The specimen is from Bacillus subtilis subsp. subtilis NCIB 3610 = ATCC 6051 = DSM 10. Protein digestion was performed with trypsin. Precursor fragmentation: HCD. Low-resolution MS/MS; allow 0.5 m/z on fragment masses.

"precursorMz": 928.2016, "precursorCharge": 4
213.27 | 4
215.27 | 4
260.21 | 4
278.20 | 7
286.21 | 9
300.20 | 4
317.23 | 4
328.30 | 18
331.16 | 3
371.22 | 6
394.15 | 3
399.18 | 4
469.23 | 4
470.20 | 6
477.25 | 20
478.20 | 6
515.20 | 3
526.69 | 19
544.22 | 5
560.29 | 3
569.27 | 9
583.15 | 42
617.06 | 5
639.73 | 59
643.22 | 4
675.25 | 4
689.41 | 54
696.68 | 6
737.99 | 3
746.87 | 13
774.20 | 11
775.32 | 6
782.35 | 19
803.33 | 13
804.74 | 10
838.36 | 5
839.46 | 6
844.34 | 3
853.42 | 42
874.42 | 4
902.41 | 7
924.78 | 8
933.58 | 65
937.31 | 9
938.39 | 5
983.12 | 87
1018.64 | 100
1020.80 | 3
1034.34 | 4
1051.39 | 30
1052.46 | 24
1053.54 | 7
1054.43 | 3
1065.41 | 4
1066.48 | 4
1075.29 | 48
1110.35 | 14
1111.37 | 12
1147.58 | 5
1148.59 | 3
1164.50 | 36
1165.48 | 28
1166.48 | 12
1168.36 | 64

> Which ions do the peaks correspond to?
260.21 y2+
317.23 y3+
477.25 y4+
689.41 y6+
803.33 y7+
902.41 y8+
1110.35 y19++
643.22 b6+
774.20 b7+
937.31 b8+
1051.39 b9+
1164.50 b10+
300.20 y3-NH3+
1034.34 b9-NH3+
478.20 y4+ M+1
775.32 b7+ M+1
938.39 b8+ M+1
1052.46 b9+ M+1
1165.48 b10+ M+1

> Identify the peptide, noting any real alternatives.
VPSTEEMYNIIVDALAVC[Carbamidomethyl]PTDRFWVNPDC[Carbamidomethyl]GLK
How sure: 0.99

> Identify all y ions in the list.
y2, y3, y4, y6, y7, y8 and y19.

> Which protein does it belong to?
5-methyltetrahydropteroyltriglutamate--homocysteine methyltransferase (metE, P80877), residues 702 to 733.

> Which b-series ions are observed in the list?
b6, b7, b8, b9 and b10.

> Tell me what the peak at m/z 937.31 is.
At m/z 937.31 the ion is b8+, which denotes the first 8 residues (VPSTEEMY), charge 1+.